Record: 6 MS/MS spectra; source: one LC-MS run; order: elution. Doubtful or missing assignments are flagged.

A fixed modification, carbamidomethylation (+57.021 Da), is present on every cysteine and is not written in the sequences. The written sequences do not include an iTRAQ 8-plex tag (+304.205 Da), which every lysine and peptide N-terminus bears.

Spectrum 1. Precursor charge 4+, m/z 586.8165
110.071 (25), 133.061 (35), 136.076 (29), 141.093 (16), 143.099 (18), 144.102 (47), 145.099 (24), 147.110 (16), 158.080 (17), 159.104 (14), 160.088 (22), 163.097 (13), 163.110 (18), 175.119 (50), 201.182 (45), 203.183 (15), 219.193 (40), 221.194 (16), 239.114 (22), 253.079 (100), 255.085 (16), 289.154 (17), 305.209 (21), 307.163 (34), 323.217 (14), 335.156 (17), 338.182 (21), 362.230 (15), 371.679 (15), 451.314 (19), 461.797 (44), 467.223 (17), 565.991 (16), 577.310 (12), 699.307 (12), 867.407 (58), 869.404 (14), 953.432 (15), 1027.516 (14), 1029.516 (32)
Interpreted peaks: 136.076 Y immonium, 175.119 y1, 461.797 b3++, 1027.516 b14-NH3++
Call: NAKPVSYPTADTCGVR
How sure: 0.25
Also possible: anything else [0.75]

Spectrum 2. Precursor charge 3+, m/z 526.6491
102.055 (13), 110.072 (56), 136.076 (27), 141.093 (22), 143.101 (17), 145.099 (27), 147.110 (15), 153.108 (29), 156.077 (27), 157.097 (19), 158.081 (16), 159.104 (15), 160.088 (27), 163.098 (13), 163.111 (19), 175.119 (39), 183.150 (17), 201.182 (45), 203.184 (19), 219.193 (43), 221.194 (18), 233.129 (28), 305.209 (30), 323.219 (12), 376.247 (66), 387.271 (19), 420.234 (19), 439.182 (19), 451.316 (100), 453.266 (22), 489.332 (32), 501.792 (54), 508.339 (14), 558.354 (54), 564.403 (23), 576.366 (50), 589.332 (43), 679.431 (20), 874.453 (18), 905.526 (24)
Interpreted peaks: 102.055 E immonium, 376.247 b1, 439.182 int(PPED), 451.316 y1, 453.266 y5++, 489.332 b2, 501.792 y6++, 558.354 b3-H2O, 564.403 y2, 576.366 b3, 679.431 y3, 905.526 y5
Call: AISPPEDLK
How sure: 0.95
Modified residues: only the fixed ones
Explained intensity: 41%
Bond coverage: 7 of 8
Species: Penaeus vannamei
Residues the ladder does not order: P5-E6

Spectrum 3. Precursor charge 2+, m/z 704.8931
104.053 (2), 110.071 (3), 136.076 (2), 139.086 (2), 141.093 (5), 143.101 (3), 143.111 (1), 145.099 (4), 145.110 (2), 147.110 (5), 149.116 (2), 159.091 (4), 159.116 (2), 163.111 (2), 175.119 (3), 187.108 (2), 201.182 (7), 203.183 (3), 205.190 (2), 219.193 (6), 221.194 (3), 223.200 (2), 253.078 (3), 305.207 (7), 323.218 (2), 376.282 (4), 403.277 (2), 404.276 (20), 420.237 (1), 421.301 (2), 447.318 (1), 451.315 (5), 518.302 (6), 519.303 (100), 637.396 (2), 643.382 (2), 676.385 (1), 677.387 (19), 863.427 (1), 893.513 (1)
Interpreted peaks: none
Call: not identified

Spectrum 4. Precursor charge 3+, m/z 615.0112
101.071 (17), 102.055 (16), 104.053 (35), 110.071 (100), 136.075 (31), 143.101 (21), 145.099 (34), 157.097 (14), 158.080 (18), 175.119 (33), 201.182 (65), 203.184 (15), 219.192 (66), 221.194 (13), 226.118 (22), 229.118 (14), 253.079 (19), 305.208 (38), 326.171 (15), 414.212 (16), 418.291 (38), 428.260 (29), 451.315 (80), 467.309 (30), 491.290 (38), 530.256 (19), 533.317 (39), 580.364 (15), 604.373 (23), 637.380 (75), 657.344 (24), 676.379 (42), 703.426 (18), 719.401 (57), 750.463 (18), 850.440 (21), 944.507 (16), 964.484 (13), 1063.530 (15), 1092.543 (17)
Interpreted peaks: none
Call: unknown

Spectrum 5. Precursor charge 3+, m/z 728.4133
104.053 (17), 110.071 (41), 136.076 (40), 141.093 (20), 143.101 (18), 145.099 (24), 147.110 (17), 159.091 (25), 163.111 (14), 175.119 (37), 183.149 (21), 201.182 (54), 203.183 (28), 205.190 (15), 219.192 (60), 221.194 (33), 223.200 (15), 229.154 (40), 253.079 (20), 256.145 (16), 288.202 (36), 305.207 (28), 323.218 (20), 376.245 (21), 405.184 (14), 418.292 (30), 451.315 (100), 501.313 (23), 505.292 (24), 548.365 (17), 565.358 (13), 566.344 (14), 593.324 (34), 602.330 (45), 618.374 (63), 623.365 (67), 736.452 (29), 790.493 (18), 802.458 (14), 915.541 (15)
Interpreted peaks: 104.053 M immonium, 376.245 b1, 451.315 y1, 505.292 b2, 566.344 y2, 618.374 b3, 623.365 y3, 736.452 y4, 802.458 b5, 915.541 b6
Call: AELPSLSNSMLIGDK
How sure: 0.99
Modified residues: only the fixed ones
Explained intensity: 31%
Bond coverage: 9 of 14
Species: Penaeus vannamei
Residues the ladder does not order: P4-S5, S7-L11

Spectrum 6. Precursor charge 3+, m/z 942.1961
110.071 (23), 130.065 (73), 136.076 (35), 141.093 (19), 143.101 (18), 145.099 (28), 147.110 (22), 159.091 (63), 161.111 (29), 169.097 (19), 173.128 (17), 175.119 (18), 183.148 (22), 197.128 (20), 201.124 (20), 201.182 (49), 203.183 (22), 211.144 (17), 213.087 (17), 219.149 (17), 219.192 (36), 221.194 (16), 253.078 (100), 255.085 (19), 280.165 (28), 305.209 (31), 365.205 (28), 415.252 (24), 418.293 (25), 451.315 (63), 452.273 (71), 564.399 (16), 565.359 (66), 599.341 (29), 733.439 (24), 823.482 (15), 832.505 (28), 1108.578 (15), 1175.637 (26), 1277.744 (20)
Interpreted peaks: 305.209 tag ion, 451.315 y1, 564.399 y2, 733.439 b4, 832.505 b5, 1175.637 b8, 1277.744 y10
Call: SIVEVLDDLQMPATGNSSVIK
How sure: 0.85
Also possible: anything else [0.15]
Modified residues: only the fixed ones
Explained intensity: 17%
Bond coverage: 6 of 20
Species: Penaeus vannamei
Residues the ladder does not order: S1-E4, L6-D8, L9-M11, P12-V19

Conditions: The origin of the sample is Penaeus vannamei. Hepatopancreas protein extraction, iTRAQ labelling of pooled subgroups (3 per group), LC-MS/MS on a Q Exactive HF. Recorded for this sample: material: hepatopancreas; treatment: white spot syndrome virus infection; time: 12 h post infection. Cleaved with trypsin. MS used: Q Exactive HF.